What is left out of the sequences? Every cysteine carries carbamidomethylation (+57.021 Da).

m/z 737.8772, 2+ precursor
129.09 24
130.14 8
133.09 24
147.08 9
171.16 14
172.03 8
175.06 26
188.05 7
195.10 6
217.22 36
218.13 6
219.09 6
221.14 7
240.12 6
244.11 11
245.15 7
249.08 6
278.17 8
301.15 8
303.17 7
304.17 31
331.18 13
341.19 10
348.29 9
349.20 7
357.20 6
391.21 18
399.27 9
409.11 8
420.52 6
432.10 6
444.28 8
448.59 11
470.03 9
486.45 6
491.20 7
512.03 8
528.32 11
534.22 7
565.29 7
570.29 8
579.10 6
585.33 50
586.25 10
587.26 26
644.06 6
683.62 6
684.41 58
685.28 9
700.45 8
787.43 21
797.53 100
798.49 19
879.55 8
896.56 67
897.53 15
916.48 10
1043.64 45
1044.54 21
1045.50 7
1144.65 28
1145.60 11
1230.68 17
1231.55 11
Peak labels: 175.06 (y1 +R); 304.17 (y2 +E); 391.21 (y3 +S); 528.32 (y4 +H); 585.33 (y5 +G); 684.41 (y6 +V); 797.53 (y7 +I); 399.27 (y7^2); 896.56 (y8 +V); 1043.64 (y9 +F); 1144.65 (y10 +T); 171.16 (b2 +LG); 331.18 (b3 +C); 432.10 (b4 +T); 879.55 (y8-NH3); 303.17 (a3); 586.25 (y5+i); 685.28 (y6+i); 798.49 (y7+i); 897.53 (y8+i); 1044.54 (y9+i); 1145.60 (y10+i)
Plausible peptides:
  LGCTFVIVGHSER (confidence 99%)
Intensity explained: 58%
Backbone bonds with an ion: 11 of 12
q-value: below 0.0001
Neutral mass: 1473.740 Da
Residues whose order the peaks leave open: L1-G2

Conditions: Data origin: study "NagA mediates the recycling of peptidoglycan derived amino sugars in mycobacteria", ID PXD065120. Sample origin: Mycolicibacterium smegmatis. Experimental condition: material: whole cells; medium: Middlebrook 7H9; time: mid-exponential phase (OD600 0.8); genotype: wild type. Digest: trypsin. Acquisition was done on Orbitrap Fusion. Fragment m/z values are accurate only to about 0.5.